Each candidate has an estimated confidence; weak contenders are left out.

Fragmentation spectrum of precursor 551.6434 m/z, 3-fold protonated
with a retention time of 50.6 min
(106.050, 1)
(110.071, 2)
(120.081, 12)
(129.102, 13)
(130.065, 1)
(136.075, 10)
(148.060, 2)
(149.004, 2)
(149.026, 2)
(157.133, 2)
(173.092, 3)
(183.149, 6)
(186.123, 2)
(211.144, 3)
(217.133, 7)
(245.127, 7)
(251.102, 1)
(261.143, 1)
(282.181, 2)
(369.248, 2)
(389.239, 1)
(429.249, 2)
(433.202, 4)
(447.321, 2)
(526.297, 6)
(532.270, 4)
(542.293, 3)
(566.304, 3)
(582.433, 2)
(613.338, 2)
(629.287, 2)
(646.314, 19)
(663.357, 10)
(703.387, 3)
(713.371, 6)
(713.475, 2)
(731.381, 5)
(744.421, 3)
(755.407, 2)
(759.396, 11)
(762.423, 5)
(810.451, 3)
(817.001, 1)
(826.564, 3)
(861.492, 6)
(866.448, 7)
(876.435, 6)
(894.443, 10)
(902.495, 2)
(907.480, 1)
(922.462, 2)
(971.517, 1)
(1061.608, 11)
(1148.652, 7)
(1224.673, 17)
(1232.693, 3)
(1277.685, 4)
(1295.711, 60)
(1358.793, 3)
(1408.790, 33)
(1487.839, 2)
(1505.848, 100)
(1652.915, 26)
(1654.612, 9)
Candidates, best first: {"FPIAYSIVVHHKIE": "very strong"}
Calculated monoisotopic mass: 1651.9086 Da | Explained intensity: 67% | Source protein: Beta-1,3-galactosyl-O-glycosyl-glycoprotein beta-1,6-N-acetylglucosaminyltransferase (GCNT1, Q92180) | Protein's organism: Bos taurus | Measured neutral mass: 1651.908 Da | Order not shown by the fragments: F1-P2, S6-I7
Assigned peaks:
(106.050, 1) (n/a)
(110.071, 2) (H immonium)
(120.081, 12) (F immonium)
(129.102, 13) (n/a)
(130.065, 1) (n/a)
(136.075, 10) (Y immonium)
(148.060, 2) (y1)
(149.004, 2) (n/a)
(149.026, 2) (n/a)
(157.133, 2) (n/a)
(173.092, 3) (n/a)
(183.149, 6) (internal PI-CO)
(186.123, 2) (n/a)
(211.144, 3) (internal PI)
(217.133, 7) (a2)
(245.127, 7) (b2)
(251.102, 1) (internal YS)
(261.143, 1) (y2)
(282.181, 2) (internal PIA)
(369.248, 2) (n/a)
(389.239, 1) (y3)
(429.249, 2) (b4)
(433.202, 4) (n/a)
(447.321, 2) (n/a)
(526.297, 6) (y4)
(532.270, 4) (n/a)
(542.293, 3) (n/a)
(566.304, 3) (n/a)
(582.433, 2) (n/a)
(613.338, 2) (n/a)
(629.287, 2) (n/a)
(646.314, 19) (n/a)
(663.357, 10) (y5)
(703.387, 3) (n/a)
(713.371, 6) (n/a)
(713.475, 2) (n/a)
(731.381, 5) (n/a)
(744.421, 3) (n/a)
(755.407, 2) (n/a)
(759.396, 11) (n/a)
(762.423, 5) (y6)
(810.451, 3) (n/a)
(817.001, 1) (n/a)
(826.564, 3) (n/a)
(861.492, 6) (y7)
(866.448, 7) (n/a)
(876.435, 6) (n/a)
(894.443, 10) (n/a)
(902.495, 2) (n/a)
(907.480, 1) (n/a)
(922.462, 2) (n/a)
(971.517, 1) (n/a)
(1061.608, 11) (y9)
(1148.652, 7) (n/a)
(1224.673, 17) (y10)
(1232.693, 3) (n/a)
(1277.685, 4) (n/a)
(1295.711, 60) (y11)
(1358.793, 3) (n/a)
(1408.790, 33) (y12)
(1487.839, 2) (b13-H2O)
(1505.848, 100) (b13)
(1652.915, 26) (p)
(1654.612, 9) (n/a)

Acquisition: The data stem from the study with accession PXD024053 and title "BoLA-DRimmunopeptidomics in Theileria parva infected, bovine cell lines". This sample is of Bos taurus origin. Cell lysis, BoLA-I depletion then BoLA-DR immunoaffinity capture (ILA-21), acid elution, RP-HPLC fractionation with odd/even pooling; nanoLC-MS/MS on PepMap C18, HCD top20 on Orbitrap Fusion Lumos or Q Exactive HF-X. Digestion: none; peptides measured without protease treatment.